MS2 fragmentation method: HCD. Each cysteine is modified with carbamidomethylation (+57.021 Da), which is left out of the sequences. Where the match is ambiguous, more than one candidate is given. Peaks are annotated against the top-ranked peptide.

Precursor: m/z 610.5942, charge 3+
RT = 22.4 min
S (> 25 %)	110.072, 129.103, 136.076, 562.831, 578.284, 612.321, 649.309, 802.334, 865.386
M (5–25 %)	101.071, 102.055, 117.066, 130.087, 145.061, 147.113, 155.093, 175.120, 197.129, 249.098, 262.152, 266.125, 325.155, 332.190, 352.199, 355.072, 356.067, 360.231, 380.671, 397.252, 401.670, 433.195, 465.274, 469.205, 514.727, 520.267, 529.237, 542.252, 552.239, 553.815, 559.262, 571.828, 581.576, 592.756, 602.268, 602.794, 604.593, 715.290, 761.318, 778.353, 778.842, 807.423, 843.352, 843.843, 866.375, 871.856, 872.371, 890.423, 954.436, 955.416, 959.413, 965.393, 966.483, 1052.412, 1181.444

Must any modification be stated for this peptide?
Nope.

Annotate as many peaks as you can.
101.071: immonium Q; 102.055: immonium E; 117.066: a2; 129.103: y1-H2O; 130.087: y1-NH3; 136.076: immonium Y; 145.061: b2; 147.113: y1; 325.155: y5++; 360.231: y3; 380.671: y6-H2O++; 401.670: b7++; 433.195: y7++; 514.727: y8++; 520.267: y4; 529.237: int ERQD; 604.593: parent-H2O+++; 649.309: y5; 761.318: y6-NH3; 778.353: y6; 778.842: y12++; 802.334: b7; 865.386: y7; 965.393: b8

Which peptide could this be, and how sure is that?
SGEERQDYSEECGRK (very strong, 99%)

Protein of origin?
Phostensin (PPP1R18, Q6NYC8), residues 265 to 279.